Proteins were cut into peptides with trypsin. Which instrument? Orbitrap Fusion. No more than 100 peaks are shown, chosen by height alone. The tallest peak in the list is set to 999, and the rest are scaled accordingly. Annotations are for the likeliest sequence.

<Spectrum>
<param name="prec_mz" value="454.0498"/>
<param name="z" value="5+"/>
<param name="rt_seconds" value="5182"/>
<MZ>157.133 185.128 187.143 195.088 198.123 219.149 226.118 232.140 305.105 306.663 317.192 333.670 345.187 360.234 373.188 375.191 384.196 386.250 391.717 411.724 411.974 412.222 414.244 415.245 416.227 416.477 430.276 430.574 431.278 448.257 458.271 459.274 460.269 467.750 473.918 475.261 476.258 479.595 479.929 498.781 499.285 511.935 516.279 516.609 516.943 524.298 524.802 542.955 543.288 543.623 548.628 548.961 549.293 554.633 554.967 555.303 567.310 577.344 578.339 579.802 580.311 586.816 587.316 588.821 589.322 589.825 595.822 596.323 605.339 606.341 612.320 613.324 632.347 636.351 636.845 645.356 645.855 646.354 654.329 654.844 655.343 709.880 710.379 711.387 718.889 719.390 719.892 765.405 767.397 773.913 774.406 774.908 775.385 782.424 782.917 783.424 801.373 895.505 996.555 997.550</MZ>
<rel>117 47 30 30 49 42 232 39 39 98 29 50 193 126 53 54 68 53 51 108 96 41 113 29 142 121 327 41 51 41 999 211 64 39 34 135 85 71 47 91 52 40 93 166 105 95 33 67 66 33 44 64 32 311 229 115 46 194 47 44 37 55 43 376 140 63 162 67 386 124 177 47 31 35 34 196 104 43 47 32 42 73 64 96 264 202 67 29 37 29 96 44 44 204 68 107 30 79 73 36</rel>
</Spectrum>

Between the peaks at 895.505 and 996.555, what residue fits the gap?
gap=101.050; residue=threonine (T); residue mass=101.048

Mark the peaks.
internal IA-CO 157.133, internal IA 185.128, internal GH 195.088, internal PQ-CO 198.123, internal PQ 226.118, y5^2 306.663, a3 317.192, b3 345.187, y3 360.234, internal FPQ 373.188, y7^2 391.717, a4 430.276, y12^3 430.574, a4 iso1 431.278, y8^2 448.257, b4 458.271, b4 iso1 459.274, y4 475.261, y13^3 479.595, y13^3 iso1 479.929, y9^2 498.781, y9^2 iso1 499.285, y15^3 554.633, y15^3 iso1 554.967, y15^3 iso2 555.303, b10^2 567.310, a5 577.344, y11-H2O^2 586.816, y11-H2O^2 iso1 587.316, y11^2 595.822, y11^2 iso1 596.323, b5 605.339, b5 iso1 606.341, y5 612.320, y5 iso1 613.324, y12-H2O^2 636.351, y12-NH3^2 636.845, y12^2 645.356, y12^2 iso1 645.855, y12^2 iso2 646.354, b18^3 655.343, y13-H2O^2 709.880, y13-H2O^2 iso1 710.379, y6 711.387, y13^2 718.889, y13^2 iso1 719.390, y13^2 iso2 719.892, y7-NH3 765.405, y14-H2O^2 773.913, y14-NH3^2 774.406, y14-NH3^2 iso1 774.908, y7 782.424, y7 iso1 783.424, y8 895.505, y9 996.555, y9 iso1 997.550

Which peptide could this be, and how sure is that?
RSTIFPQFVGHTIAVHDGRK (99%)